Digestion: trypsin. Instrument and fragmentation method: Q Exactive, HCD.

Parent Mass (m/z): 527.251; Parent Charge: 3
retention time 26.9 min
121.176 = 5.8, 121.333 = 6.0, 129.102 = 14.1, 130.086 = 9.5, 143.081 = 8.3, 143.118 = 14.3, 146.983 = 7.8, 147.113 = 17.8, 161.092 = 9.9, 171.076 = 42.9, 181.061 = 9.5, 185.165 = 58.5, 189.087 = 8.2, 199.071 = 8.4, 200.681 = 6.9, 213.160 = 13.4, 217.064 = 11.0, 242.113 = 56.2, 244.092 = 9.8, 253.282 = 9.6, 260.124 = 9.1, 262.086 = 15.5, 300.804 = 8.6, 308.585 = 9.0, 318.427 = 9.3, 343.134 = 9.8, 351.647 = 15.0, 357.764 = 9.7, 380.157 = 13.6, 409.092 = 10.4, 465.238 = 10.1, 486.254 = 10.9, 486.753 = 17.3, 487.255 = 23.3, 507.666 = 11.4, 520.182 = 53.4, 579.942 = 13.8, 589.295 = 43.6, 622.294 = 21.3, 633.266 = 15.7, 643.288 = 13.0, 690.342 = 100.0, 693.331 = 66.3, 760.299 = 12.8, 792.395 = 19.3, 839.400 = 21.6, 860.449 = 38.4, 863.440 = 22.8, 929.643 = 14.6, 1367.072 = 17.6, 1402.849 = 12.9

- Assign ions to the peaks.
  690.342 y6
520.182 b5
589.295 y5
860.449 y8
147.113 y1
633.266 b6
262.086 b2
129.102 y1-18
760.299 b8-17
465.238 y9-18^2
130.086 y1-17

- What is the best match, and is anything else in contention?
  M[Oxidation]NSGNISGLTNEQAK, probability 0.99

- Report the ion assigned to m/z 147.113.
  The ion y1 accounts for m/z 147.113: the last residue (K), charge 1+.

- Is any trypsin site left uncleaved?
  Zero missed sites.

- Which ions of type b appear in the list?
  b2, b5 and b6.

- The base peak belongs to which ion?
  Assignment for m/z 690.342: y6, i.e. the last 6 residues (TNEQAK), charge 1+.